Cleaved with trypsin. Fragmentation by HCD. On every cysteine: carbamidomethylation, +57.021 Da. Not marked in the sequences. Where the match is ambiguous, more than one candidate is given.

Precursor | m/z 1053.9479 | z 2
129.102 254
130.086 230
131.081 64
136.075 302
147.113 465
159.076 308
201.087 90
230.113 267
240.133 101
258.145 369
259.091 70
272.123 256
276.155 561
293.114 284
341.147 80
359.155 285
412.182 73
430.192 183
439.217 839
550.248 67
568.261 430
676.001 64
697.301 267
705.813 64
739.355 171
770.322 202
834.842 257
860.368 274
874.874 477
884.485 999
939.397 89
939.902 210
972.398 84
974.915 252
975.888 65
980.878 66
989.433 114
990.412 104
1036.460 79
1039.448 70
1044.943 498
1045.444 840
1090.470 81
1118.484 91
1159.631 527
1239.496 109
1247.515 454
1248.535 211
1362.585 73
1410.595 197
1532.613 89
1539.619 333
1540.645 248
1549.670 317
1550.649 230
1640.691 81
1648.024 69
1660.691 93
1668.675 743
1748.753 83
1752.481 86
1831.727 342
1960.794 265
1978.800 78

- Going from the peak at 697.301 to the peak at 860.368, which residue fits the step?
  The gap is 163.067, which matches tyrosine (Y), residue mass 163.063.

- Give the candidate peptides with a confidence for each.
  SAAEAQGMSREEYEEYQ(+0.98)K
Match confidence: firm, 99%
Alternative assignments: nothing close

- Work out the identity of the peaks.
  * 1045.444 = prec-17^2+
* 439.217 = y3
* 1668.675 = b15
* 276.155 = y2
* 1044.943 = prec-18^2+
* 874.874 = y14^2+
* 147.113 = y1
* 1247.515 = b12
* 568.261 = y4
* 258.145 = y2-18
* 1831.727 = b16
* 1539.619 = b14
* 1549.670 = y12
* 159.076 = b2
* 136.075 = Imm-Y
* 359.155 = b4
* 293.114 = int(EY)
* 860.368 = y6
* 230.113 = b3
* 697.301 = y5
* 1960.794 = b17
* 834.842 = b15^2+
* 272.123 = int(AAE)
* 129.102 = y1-18
* 974.915 = y16^2+
* 130.086 = y1-17
* 770.322 = b14^2+
* 1410.595 = b13
* 430.192 = b5
* 989.433 = b10
* 1660.691 = y13-17
* 1118.484 = b11
* 201.087 = int(AE)
* 939.397 = y15^2+
* 1532.613 = y12-17
* 972.398 = y7-17
* 1748.753 = y14
* 1640.691 = a15
* 341.147 = b4-18
* 412.182 = b5-18
* 259.091 = int(EE)
* 550.248 = y4-18
* 980.878 = b17^2+
* 131.081 = a2
* 705.813 = b13^2+

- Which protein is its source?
  Complexin-3 (CPLX3, Q8WVH0), residues 32 to 49.

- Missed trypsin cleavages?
  1 missed, following R10.